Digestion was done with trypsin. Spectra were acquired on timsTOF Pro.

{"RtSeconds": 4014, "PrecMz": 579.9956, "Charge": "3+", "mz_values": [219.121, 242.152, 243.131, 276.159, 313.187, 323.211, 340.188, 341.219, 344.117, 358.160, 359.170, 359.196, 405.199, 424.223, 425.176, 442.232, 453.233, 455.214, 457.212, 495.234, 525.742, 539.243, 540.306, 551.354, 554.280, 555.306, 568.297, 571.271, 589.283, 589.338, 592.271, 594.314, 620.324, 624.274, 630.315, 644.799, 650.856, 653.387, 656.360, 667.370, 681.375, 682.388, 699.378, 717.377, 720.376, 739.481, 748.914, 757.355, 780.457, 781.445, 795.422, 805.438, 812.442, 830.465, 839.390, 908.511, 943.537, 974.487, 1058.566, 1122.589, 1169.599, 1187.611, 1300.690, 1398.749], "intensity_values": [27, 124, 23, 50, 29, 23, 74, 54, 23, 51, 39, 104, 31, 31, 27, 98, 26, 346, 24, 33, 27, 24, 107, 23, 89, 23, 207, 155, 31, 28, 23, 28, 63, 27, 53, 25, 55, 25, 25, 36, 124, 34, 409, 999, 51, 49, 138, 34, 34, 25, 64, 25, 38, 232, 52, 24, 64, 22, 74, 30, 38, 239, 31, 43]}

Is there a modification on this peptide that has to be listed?
Modifications to report: none.

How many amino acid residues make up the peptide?
The peptide is 15 residues long.

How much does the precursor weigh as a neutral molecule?
Mass (neutral) 1736.965 Da, computed as (m/z − 1.00728) × 3.

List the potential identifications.
IQVPIEDILPSKEEK
Estimated probability: 99%

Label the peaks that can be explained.
717.377,y6
699.378,y12++
455.214,internal PIED
1187.611,y10
830.465,y7
568.297,internal PIEDI
571.271,internal PSKEE
748.914,y13++
242.152,b2
359.196,y6++
442.232,internal PSKE
340.188,internal PIE
1058.566,y9
795.422,b7
943.537,y8
620.324,y5
650.856,y11++
341.219,b3
358.160,internal IED
276.159,y2
1169.599,y10-H2O
812.442,y7-H2O
405.199,y3
1300.690,y11
313.187,internal PSK
594.314,y10++
908.511,b8
323.211,b3-H2O
551.354,b5